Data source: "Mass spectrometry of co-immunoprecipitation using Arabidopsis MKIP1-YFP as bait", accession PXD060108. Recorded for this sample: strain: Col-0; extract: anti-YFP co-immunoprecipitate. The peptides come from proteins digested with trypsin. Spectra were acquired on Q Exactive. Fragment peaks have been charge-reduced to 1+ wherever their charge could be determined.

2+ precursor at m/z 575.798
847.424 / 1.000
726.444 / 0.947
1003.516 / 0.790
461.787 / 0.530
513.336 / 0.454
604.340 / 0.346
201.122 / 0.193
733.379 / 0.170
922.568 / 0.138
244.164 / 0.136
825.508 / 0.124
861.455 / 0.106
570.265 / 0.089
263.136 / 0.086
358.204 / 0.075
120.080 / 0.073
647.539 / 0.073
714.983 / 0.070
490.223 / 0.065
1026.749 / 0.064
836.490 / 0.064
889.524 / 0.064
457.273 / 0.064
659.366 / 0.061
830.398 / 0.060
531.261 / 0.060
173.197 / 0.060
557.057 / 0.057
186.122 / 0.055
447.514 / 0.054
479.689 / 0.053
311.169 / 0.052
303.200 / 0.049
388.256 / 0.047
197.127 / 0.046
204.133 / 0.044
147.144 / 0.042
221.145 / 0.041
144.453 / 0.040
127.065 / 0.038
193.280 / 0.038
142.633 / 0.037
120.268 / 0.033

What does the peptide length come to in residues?
10 amino acid residues.

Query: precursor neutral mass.
1149.581 Da. Working: subtract the proton mass 1.00728 from the m/z, then multiply by 2.

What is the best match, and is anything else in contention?
FGVNEFVNPK
Confidence in the match: 99%
Lower-ranked matches: nothing close

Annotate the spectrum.
244.164,y2
358.204,y3
457.273,y4
604.340,y5
733.379,y6
847.424,y7
1003.516,y9
830.398,y7-NH3
311.169,internal VNP
490.223,internal VNEF
120.080,imm. F

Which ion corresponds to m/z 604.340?
The annotation at m/z 604.340 is y5, which stands for the last 5 residues (FVNPK), charge 1+.

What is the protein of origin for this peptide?
Alcohol dehydrogenase class-3 (ADH2, Q96533), residues 238 to 247; it is shared, with other genes numbering 3.

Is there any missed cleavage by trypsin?
No.